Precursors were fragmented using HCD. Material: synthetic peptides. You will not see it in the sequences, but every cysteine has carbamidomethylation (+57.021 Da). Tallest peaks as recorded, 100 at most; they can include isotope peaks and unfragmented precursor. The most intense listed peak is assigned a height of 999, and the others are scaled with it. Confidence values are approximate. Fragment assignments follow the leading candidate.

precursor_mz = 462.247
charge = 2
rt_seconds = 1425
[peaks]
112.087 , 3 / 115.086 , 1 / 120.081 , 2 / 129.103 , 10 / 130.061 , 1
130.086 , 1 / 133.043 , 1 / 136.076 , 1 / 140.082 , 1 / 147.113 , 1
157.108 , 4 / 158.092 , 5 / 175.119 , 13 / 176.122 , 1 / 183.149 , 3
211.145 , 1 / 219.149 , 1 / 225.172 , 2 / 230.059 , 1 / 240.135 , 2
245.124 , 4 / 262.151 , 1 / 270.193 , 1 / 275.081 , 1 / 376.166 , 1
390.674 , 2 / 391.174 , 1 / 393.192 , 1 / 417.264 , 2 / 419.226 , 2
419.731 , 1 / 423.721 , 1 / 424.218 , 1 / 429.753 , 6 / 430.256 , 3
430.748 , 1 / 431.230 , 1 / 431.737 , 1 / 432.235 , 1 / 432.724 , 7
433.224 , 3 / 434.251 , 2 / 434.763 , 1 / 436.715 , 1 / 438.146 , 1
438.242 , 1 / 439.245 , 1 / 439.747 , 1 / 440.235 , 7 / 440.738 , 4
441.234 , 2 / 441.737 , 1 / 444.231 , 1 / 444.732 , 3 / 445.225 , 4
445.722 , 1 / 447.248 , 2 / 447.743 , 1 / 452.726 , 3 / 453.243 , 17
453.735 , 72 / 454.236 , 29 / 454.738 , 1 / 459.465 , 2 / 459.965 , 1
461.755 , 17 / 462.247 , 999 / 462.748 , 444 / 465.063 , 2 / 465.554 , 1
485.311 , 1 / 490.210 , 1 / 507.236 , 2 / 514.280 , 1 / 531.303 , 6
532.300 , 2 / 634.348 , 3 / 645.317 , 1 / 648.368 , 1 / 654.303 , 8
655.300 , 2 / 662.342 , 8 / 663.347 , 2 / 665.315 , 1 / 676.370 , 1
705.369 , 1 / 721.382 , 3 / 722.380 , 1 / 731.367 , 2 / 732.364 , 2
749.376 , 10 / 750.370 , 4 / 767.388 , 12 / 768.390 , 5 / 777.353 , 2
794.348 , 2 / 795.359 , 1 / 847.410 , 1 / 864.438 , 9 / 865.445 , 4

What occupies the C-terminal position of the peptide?
Arginine, i.e. R.

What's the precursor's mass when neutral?
A neutral mass of 922.479 Da follows from (m/z − 1.00728) × 2.

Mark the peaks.
y1 = 175.119; y2 = 262.151; y3 = 393.192; y4 = 507.236; y5 = 654.303; y6 = 767.388; b2 = 270.193; b3 = 417.264; b4 = 531.303; b5 = 662.342; b6 = 749.376; y1-H2O = 157.108; y1-NH3 = 158.092; y2-NH3 = 245.124; y3-NH3 = 376.166; y4-NH3 = 490.210; b4-NH3 = 514.280; b5-NH3 = 645.317; b6-H2O = 731.367; a5 = 634.348; a6 = 721.382; p-H2O^2 = 453.243; p-NH3^2 = 453.735; p^2 = 462.247; Imm-R-NH3 = 112.087; Imm-F = 120.081; y1 iso1 = 176.122; p-NH3^2 iso1 = 454.236; p-NH3^2 iso2 = 454.738; p^2 iso1 = 462.748; b5 iso1 = 663.347; a6 iso1 = 722.380; y6 iso1 = 768.390

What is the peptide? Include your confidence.
RIFNMSR (99%)

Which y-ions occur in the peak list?
y1, y2, y3, y4, y5 and y6.

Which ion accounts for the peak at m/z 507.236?
It is y4 at m/z 507.236: the last 4 residues (NMSR), charge 1+.

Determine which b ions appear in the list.
b2, b3, b4, b5 and b6.